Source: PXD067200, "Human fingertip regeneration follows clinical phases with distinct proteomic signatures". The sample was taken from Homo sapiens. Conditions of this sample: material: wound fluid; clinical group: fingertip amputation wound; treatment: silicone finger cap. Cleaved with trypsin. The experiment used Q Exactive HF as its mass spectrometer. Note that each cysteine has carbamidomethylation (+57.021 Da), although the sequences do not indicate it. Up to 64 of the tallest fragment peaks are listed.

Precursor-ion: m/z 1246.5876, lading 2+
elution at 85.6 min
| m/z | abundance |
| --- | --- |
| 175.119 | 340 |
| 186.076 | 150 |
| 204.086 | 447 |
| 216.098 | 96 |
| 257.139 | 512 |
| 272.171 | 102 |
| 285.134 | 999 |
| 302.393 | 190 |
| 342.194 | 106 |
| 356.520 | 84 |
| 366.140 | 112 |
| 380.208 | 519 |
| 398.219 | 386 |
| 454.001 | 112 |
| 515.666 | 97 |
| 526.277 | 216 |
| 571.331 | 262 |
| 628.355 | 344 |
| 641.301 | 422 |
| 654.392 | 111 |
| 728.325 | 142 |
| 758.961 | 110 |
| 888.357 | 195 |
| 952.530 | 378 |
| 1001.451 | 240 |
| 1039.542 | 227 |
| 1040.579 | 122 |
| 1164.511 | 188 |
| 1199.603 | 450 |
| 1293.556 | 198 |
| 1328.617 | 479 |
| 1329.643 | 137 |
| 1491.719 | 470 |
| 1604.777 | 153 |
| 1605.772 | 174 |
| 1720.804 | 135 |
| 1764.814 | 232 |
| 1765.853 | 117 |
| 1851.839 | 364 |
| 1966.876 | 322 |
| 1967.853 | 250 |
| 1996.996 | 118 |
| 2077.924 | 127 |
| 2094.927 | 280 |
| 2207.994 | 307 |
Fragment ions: 175.119: y1, 571.331: y4, 628.355: y5, 952.530: y8, 1199.603: y10, 1328.617: y11, 1491.719: y12, 1604.777: y13, 1764.814: y14, 1851.839: y15, 1966.876: y16, 2094.927: y17, 2207.994: y18, 285.134: b2, 398.219: b3, 526.277: b4, 641.301: b5, 728.325: b6, 888.357: b7, 1001.451: b8, 1164.511: b9, 1293.556: b10, 2077.924: y17-NH3, 380.208: b3-H2O, 257.139: a2, 1605.772: y13 M+1
Matches:
#1 HFIQDSCLYECSPNLGPWIR	0.90
PTMs: only the fixed ones | Calculated mass: 2491.1413 Da | Explained intensity: 76% | Backbone bonds with an ion: 13 of 19 | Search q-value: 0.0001